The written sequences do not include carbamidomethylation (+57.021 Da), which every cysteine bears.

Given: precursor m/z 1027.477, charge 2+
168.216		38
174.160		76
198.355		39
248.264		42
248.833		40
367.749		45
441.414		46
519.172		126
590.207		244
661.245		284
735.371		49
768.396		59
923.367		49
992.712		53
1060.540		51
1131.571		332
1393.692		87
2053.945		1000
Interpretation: [Gln->pyro-Glu]-QEYDAAYVAQQTAAREEK [probable]
Elemental formula: C88H132N24O33 | Backbone bonds with an ion: 5 of 17 | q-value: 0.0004 | From protein: Structural maintenance of chromosomes protein 3 (smc-3, B2FDA8) | Protein positions: 461-478 | Organism: Caenorhabditis elegans | Precursor neutral mass: 2052.939 Da | Residues whose order the peaks leave open: Q1-D4, Y7-V8, Q10-K18
Annotated peaks: 1060.540: y9, 1131.571: y10, 1393.692: y12, 768.396: y14^2, 519.172: b4, 590.207: b5, 661.245: b6, 923.367: b8, 2053.945: p

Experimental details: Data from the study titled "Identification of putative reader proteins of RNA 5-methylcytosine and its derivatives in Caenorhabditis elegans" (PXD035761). The sample originates from Caenorhabditis elegans. Sample details: material: whole worm lysate, RNA bait pulldown; time: gravid adult; medium: NGM plates with E. coli HB101. Protease: trypsin. Acquisition instrument: Q Exactive. Where isotope peaks gave a fragment's charge, it was converted to its singly charged m/z.